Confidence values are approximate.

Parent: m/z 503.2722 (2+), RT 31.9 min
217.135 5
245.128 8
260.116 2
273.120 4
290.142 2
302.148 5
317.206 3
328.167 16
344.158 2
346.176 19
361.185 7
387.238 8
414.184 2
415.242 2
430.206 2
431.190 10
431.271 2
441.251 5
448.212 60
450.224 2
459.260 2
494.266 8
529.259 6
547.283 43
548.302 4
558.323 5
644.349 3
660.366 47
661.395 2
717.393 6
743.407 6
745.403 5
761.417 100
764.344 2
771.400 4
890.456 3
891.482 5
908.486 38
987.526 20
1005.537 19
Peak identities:
y2 +DR	290.142
y3 +A	361.185
y4 +S	448.212
y5 +V	547.283
y6 +L	660.366
y7 +T	761.417
y8 +F	908.486
b2 +PF	245.128
b3 +T	346.176
b4 +L	459.260
b5 +V	558.323
y2-NH3	273.120
y3-NH3	344.158
y4-H2O	430.206
y4-NH3	431.190
y7-H2O	743.407
b3-H2O	328.167
b4-H2O	441.251
a2	217.135
precursor-H2O++	494.266
precursor	1005.537
Suggested sequence: PFTLVSADR
Chance of being right: 99%
Also possible: none close
Chemical formula: C45H72N12O14; Precursor mass error: +0.7 ppm; Matched intensity: 83%; Bonds covered: 7 of 8; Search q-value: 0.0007; Species: Caulobacter vibrioides

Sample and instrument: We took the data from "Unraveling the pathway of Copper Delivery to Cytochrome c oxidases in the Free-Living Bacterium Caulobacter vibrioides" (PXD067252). The sample originates from Caulobacter vibrioides NA1000. Recorded for this sample: strain: NA1000; material: whole cells. enzyme=trypsin. Measurements were performed with timsTOF Pro as the instrument.